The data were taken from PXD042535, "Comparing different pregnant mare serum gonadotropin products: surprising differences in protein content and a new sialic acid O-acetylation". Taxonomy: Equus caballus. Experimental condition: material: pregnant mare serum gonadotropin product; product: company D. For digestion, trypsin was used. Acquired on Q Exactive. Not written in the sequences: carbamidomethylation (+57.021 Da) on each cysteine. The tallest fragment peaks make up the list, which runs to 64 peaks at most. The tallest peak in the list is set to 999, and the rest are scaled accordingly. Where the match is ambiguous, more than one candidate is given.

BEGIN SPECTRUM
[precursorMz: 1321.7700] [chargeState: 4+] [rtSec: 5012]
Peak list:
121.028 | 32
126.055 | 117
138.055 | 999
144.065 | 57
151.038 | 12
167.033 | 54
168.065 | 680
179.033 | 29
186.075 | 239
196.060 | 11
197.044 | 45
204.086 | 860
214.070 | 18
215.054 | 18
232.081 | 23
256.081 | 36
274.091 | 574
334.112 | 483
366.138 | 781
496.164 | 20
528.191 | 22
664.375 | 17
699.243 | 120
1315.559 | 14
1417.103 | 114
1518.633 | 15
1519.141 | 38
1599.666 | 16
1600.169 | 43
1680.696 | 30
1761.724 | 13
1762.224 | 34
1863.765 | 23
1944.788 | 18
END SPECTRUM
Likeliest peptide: unassigned